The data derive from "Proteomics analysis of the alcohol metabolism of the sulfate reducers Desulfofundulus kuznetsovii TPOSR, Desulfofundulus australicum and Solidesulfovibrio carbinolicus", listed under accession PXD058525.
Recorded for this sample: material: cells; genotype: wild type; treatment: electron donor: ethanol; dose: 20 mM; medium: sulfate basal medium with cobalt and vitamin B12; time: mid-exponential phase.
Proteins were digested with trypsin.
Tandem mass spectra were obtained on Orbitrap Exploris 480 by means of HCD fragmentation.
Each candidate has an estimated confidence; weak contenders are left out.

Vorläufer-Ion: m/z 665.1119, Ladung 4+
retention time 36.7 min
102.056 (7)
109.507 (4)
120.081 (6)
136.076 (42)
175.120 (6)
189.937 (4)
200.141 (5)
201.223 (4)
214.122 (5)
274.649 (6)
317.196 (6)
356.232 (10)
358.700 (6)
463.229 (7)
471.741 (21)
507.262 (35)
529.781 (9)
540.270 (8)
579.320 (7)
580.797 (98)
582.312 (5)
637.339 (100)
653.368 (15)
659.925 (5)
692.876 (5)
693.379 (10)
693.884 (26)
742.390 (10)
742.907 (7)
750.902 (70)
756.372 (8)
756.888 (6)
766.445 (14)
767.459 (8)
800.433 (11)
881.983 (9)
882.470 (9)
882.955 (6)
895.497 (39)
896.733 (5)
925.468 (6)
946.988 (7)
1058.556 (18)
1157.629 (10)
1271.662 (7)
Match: KVQPEAIEYVNLLFAPEAGRDAAR (confidence 99%)
Mods: none | Molecular formula: C119H189N33O36 | Theoretical neutral mass: 2656.3973 Da | Precursor error: +8.0 ppm | Backbone bonds with an ion: 14 of 23 | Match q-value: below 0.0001 | From protein: Acyl-CoA dehydrogenase (C3Y92_01775, A0A4P6HGH3) | Location: 390-413 | Observed mass: 2656.418 Da
Identified fragments:
637.339	y12²⁺
580.797	y11²⁺
750.902	y14²⁺
136.076	imm(Y)
895.497	b8
507.262	y10²⁺
693.884	y13²⁺
471.741	y9²⁺
1058.556	b9
653.368	b6
766.445	b7
800.433	y15²⁺
1157.629	b10
356.232	b3
742.390	y14-NH3²⁺
529.781	b9²⁺
881.983	y16²⁺
540.270	internal PEAIE
1271.662	b11
579.320	b10²⁺
463.229	y9-NH3²⁺
102.056	imm(E)
925.468	y9-NH3
358.700	y7²⁺
317.196	y3
120.081	imm(F)
175.120	y1
692.876	b12²⁺